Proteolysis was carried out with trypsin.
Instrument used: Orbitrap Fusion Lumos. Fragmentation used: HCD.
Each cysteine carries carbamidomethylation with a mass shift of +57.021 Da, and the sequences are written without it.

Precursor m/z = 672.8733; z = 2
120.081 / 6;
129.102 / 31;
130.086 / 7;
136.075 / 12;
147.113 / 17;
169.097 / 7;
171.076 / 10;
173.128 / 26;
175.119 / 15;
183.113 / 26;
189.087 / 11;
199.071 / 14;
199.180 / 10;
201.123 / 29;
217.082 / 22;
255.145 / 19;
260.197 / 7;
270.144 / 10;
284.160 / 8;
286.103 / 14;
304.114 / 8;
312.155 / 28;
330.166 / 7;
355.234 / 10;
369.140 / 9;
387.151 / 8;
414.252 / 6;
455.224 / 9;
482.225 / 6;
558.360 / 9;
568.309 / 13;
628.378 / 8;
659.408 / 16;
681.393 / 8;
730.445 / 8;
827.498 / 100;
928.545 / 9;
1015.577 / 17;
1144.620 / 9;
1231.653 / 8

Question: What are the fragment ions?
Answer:
- y1, 147.113
- y2, 260.197
- y5, 558.360
- y6, 659.408
- y7, 730.445
- y8, 827.498
- y8^2+, 414.252
- y9, 928.545
- y10, 1015.577
- y11, 1144.620
- y12, 1231.653
- b2, 201.123
- b3, 330.166
- y1-H2O, 129.102
- y1-NH3, 130.086
- b2-H2O, 183.113
- b3-H2O, 312.155
- a2, 173.128
- internal PA, 169.097
- internal ST-H2O, 171.076
- internal ST, 189.087
- internal SE-H2O, 199.071
- internal SE, 217.082
- internal TPA, 270.144
- internal SES-H2O, 286.103
- internal SES, 304.114
- internal QLL, 355.234
- internal PATGQ, 455.224
- internal PATGQL, 568.309

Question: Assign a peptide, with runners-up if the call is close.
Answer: {"LSESTPATGQLLK": 0.99}

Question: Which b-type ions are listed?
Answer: b2 and b3.

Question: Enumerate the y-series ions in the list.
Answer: y1, y2, y5, y6, y7, y8, y9, y10, y11 and y12.

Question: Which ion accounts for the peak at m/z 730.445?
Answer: The ion observed at m/z 730.445 is y7. It represents the last 7 residues (ATGQLLK), charge 1+.